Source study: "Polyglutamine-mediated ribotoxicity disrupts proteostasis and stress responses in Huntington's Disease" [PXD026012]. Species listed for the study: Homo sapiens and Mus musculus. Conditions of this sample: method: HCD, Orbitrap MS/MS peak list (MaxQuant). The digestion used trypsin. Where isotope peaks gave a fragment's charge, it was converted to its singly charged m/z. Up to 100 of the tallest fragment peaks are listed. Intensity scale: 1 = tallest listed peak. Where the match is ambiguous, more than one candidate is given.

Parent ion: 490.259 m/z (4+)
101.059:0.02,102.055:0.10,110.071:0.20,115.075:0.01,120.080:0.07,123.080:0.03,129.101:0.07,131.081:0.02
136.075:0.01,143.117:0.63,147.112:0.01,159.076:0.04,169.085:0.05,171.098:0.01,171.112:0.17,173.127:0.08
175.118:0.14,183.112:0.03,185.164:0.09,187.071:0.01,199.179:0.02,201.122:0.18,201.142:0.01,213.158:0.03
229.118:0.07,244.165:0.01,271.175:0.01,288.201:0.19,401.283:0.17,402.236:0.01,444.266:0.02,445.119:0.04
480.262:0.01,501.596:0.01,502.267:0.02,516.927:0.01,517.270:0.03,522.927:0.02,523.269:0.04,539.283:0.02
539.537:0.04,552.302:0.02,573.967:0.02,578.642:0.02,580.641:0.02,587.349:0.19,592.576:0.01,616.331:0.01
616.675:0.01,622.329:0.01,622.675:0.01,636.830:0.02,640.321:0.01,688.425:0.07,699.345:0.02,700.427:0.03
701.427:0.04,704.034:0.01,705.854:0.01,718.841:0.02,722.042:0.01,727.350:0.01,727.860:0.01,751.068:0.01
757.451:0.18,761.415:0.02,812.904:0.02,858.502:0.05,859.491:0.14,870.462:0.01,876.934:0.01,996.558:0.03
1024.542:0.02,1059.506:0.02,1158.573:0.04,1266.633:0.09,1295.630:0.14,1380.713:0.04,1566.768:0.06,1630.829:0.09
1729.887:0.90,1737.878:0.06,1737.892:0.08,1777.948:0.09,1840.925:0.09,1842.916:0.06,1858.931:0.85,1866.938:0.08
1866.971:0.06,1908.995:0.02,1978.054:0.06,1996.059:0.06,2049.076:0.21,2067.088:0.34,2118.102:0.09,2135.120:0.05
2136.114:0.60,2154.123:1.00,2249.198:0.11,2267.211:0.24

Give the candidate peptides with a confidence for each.
VEVERDNLAEDIMRLR
Estimated confidence: high, 99%

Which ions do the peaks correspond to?
| m/z | ion |
|---|---|
| 1729.887 | y14 |
| 1858.931 | y15 |
| 288.201 | y2 |
| 201.122 | a2 |
| 175.118 | y1 |
| 102.055 | immonium E |
| 1840.925 | y15-H2O |
| 1630.829 | y13 |
| 688.425 | y5 |
| 229.118 | b2 |
| 502.267 | y8 2+ |
| 271.175 | y2-NH3 |

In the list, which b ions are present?
b2.

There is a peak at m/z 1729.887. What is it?
m/z 1729.887 corresponds to y14, i.e. the last 14 residues (VERDNLAEDIMRLR), charge 1+.

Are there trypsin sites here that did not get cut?
2 found, after R5 and R14.

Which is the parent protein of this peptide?
Vimentin (VIM, P08670, Homo sapiens), residues 171 to 186 (shared; other genes: 1).